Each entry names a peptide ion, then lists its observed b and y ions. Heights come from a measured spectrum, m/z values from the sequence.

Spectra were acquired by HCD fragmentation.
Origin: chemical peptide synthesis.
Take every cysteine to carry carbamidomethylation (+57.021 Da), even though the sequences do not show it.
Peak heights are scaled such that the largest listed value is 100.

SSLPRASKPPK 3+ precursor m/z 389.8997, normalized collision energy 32
147.113 22 y1
175.071 24 b2
244.166 43 y2
314.195 3 y6²⁺
341.218 78 y3
440.772 100 y8²⁺
462.767 5 b9²⁺
497.314 48 y9²⁺
540.830 42 y10²⁺
627.382 3 y6
880.536 4 y8

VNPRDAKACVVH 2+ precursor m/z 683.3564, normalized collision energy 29
156.077 100 y1
214.119 9 b2
255.145 30 y2
354.214 3 y3
426.738 2 b8²⁺
467.272 3 b4
506.753 7 b9²⁺
514.244 3 y4
556.287 13 b10²⁺
576.801 13 y10²⁺
582.299 5 b5
585.281 3 y5
605.822 13 b11²⁺
633.822 3 y11²⁺
653.337 4 b6
781.432 8 b7
784.413 2 y7
852.469 6 b8
899.440 3 y8
1012.499 4 b9
1111.568 20 b10
1152.594 2 y10
1210.636 61 b11

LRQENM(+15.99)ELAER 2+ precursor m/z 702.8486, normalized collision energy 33
175.119 100 y1
270.192 26 b2
304.162 8 y2
375.199 19 y3
394.690 4 b6²⁺
398.251 6 b3
459.211 12 b7²⁺
488.283 52 y4
515.753 4 b8²⁺
527.294 28 b4
617.325 15 y5
641.337 15 b5
764.361 4 y6
788.372 6 b6
878.404 16 y7
917.415 26 b7
1007.446 9 y8
1030.499 14 b8
1101.536 13 b9
1135.505 19 y9
1230.578 23 b10

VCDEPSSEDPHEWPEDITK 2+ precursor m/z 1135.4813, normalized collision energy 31
147.113 10 y1
248.160 31 y2
260.106 40 b2
361.245 20 y3
375.133 48 b3
476.271 15 y4
504.176 23 b4
577.777 2 y9²⁺
601.229 3 b5
605.314 6 y5
626.304 8 y10²⁺
688.261 2 b6
702.367 100 y6
775.293 3 b7
791.855 2 y13²⁺
835.371 2 y14²⁺
883.897 34 y15²⁺
888.446 49 y7
904.335 4 b8
948.418 6 y16²⁺
955.363 2 b16²⁺
1005.932 3 y17²⁺
1017.489 15 y8
1019.362 16 b9
1062.429 2 b18²⁺
1085.947 3 y18²⁺
1154.548 7 y9
1251.600 91 y10
1366.627 8 y11
1382.516 16 b12
1495.670 3 y12
1568.596 12 b13
1582.702 5 y13
1669.734 3 y14
1766.787 17 y15
1909.718 1 b16

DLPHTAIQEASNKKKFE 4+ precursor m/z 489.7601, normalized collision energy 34
148.060 100 y1
229.118 29 b2
295.129 35 y2
318.161 6 b6²⁺
397.232 5 y6²⁺
423.224 22 y3
438.732 6 b8²⁺
440.748 17 y7²⁺
476.267 45 y8²⁺
540.788 51 y9²⁺
544.290 54 y14³⁺
551.319 14 y4
564.278 7 b5
576.641 81 y15³⁺
604.817 36 y10²⁺
614.335 11 y16³⁺
635.315 34 b6
661.359 22 y11²⁺
696.878 16 y12²⁺
747.402 64 y13²⁺
748.399 34 b7
815.931 11 y14²⁺
880.489 15 y7
951.526 9 y8
1080.568 8 y9

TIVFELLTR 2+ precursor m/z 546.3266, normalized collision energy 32
175.119 4 y1
215.139 57 b2
276.167 4 y2
314.207 8 b3
389.251 6 y3
389.727 1 y6²⁺
439.261 1 y7²⁺
461.276 1 b4
502.335 16 y4
590.318 1 b5
631.377 27 y5
703.403 1 b6
778.446 61 y6
877.514 100 y7
990.598 1 y8

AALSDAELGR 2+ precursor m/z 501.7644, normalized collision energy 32
143.081 16 b2
175.119 4 y1
232.140 6 y2
256.166 7 b3
345.224 10 y3
430.727 1 y8²⁺
474.267 11 y4
545.304 34 y5
660.331 38 y6
747.363 100 y7
860.447 27 y8
931.484 3 y9

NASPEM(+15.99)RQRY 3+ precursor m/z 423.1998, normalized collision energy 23
182.081 2 y1
186.087 16 b2
273.119 2 b3
311.675 1 y4²⁺
385.192 10 y5²⁺
449.714 3 y6²⁺
466.241 7 y3
498.240 61 y7²⁺
541.756 100 y8²⁺
543.759 3 b9²⁺
577.275 33 y9²⁺

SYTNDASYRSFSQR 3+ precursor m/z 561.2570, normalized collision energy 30
175.119 3 y1
251.103 18 b2
303.178 1 y2
352.150 2 b3
390.210 2 y3
390.709 1 y6²⁺
472.241 2 y7²⁺
515.757 6 y8²⁺
537.278 1 y4
551.275 19 y9²⁺
608.789 11 y10²⁺
624.310 1 y5
665.810 25 y11²⁺
716.334 100 y12²⁺
797.866 2 y13²⁺
1330.613 1 y11